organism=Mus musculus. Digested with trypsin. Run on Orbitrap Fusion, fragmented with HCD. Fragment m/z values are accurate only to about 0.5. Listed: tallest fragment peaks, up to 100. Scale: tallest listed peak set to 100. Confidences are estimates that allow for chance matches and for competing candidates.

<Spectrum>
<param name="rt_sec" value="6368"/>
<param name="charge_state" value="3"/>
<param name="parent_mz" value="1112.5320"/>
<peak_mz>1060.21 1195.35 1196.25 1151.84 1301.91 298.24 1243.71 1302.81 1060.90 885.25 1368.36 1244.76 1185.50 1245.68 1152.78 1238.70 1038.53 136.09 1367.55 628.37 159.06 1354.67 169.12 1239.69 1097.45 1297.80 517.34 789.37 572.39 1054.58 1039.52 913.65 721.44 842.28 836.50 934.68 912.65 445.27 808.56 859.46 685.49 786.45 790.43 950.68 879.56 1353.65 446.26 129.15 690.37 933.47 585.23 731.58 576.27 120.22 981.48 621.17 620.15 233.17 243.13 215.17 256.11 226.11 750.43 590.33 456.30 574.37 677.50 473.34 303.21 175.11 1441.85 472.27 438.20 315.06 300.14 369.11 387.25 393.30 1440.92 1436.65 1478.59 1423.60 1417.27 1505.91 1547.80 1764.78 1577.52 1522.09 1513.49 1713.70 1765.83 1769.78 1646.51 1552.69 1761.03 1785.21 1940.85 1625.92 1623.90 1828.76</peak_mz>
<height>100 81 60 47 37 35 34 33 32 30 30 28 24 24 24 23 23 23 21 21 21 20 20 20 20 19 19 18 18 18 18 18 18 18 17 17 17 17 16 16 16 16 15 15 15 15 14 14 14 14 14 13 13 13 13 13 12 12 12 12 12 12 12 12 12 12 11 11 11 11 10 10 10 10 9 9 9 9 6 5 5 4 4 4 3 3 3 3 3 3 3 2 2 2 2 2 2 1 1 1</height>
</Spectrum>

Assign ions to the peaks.
303.21 (y(2)), 473.34 (y(4)), 574.37 (y(5)), 721.44 (y(6)), 836.50 (y(7)), 1038.53 (y(9)), 576.27 (y(10)++), 1238.70 (y(11)), 620.15 (y(11)++), 1353.65 (y(12)), 885.25 (y(16)++), 628.37 (y(17)+++), 1195.35 (y(22)++), 1301.91 (y(24)++), 1367.55 (y(25)++), 1440.92 (y(26)++), 1060.21 (y(29)+++), 159.06 (b(2)), 256.11 (b(3)), 129.15 (y(1)-H2O), 933.47 (y(8)-H2O), 438.20 (b(5)-H2O), 585.23 (b(6)-H2O), 1436.65 (b(14)-H2O), 456.30 (b(5) or y(4)-NH3), 677.50 (y(12)++ or y(18)+++), 1151.84 (y(21)++ or y(10)), 120.22 (immonium F), 1039.52 (y(9) isotope), 1239.69 (y(11) isotope)

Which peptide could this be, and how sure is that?
SAPAEFMNVSGESFISSQLDSLSDDFTGLRK [confident, 99%]

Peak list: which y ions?
y2, y4, y5, y6, y7, y9, y10, y11, y12, y16, y17, y22, y24, y25, y26 and y29.